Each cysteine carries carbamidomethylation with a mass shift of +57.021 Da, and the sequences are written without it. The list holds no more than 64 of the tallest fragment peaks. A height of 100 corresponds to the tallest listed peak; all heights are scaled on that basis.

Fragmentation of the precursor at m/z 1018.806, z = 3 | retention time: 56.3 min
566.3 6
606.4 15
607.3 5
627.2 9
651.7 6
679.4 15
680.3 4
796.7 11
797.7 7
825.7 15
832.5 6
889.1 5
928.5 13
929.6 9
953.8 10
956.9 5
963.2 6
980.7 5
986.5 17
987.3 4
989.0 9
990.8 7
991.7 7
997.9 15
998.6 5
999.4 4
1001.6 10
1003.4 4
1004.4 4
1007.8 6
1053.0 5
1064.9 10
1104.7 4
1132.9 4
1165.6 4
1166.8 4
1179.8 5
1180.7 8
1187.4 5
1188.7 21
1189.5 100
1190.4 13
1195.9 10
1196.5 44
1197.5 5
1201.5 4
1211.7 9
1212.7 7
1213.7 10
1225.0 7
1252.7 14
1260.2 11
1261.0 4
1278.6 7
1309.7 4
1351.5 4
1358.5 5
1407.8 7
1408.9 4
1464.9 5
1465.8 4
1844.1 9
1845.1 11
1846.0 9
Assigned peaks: 606.4 y13++, 679.4 b8, 680.3 b8 isotope, 796.7 y17++, 889.1 y19++, 928.5 y10, 929.6 y10 isotope, 953.8 y20-H2O++, 1179.8 y25-H2O++, 1188.7 y25++, 1211.7 y13, 1212.7 y13 isotope, 1252.7 y27++, 1278.6 b14, 1844.1 b20, 1845.1 b20 isotope
Sequences that fit:
1. GLP(+15.99)GPP(+15.99)GAP(+15.99)GPQGFQGPPGEPGEPGGSGP(+15.99)MGPR, probability 0.15
2. GLPGP(+15.99)P(+15.99)GAP(+15.99)GPQGFQGPPGEPGEP(+15.99)GGSGPMGPR, probability 0.15
3. something else, probability 0.70
Same sequence; the site is what is uncertain.
Observed mass: 3053.396 Da

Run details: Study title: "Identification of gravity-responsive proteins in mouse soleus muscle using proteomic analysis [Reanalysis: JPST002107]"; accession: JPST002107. Sample organism: Mus musculus. Peptides were generated by digestion with trypsin. Spectra from LTQ Orbitrap Elite. Low-resolution MS/MS; allow 0.5 m/z on fragment masses.